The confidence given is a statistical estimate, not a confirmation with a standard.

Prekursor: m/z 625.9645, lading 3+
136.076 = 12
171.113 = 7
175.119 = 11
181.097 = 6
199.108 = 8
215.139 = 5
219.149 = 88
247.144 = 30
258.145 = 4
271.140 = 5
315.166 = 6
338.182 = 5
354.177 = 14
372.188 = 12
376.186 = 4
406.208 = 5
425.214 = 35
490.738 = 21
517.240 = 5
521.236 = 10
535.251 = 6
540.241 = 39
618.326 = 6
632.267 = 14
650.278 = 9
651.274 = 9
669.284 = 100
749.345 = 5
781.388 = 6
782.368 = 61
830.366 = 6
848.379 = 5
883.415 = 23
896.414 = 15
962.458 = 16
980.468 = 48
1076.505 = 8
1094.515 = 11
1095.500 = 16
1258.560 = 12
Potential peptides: {"FVEK(+114.04)YDPTIEDSYR": 0.99}
PTMs: a diglycine remnant of ubiquitin on K4
Chemical formula: C84H122N20O29
Calculated mass: 1874.8687 Da
Explained intensity: 94%
Bond coverage: 12 of 13
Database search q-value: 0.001
Source protein: Ras-related protein Rap-1 (rap-1, Q18246)
Taxon: Caenorhabditis elegans
Measured neutral mass: 1874.872 Da
Specificity: one end was not made by the enzyme
Residues the ladder does not order: F1-V2
Fragment annotation:
- 136.076: imm Y
- 171.113: int PT-CO
- 175.119: y1
- 181.097: int PT-H2O
- 199.108: int PT
- 215.139: int TI
- 219.149: a2
- 247.144: b2
- 338.182: y2
- 354.177: int EK(+114.04)-H2O
- 372.188: int EK(+114.04)
- 376.186: b3
- 406.208: int K(+114.04)Y
- 425.214: y3
- 490.738: y8^2
- 517.240: int EK(+114.04)Y-H2O
- 521.236: int K(+114.04)YD
- 535.251: int EK(+114.04)Y
- 540.241: y4
- 618.326: b4
- 650.278: int EK(+114.04)YD
- 651.274: y5-H2O
- 669.284: y5
- 781.388: b5
- 782.368: y6
- 883.415: y7
- 896.414: b6
- 962.458: y8-H2O
- 980.468: y8
- 1076.505: b8-H2O
- 1094.515: b8
- 1095.500: y9
- 1258.560: y10

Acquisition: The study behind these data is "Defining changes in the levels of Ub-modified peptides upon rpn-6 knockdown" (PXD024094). The biological source of the sample is Caenorhabditis elegans. Sample conditions: material: whole worms; genotype: wild type; time: day 5 of adulthood; extract: diGly (K-ε-GG) peptide enrichment; treatment: rpn-6 RNAi. The protein sample was treated with trypsin for digestion. MS instrument: Q Exactive HF | fragmentation: HCD.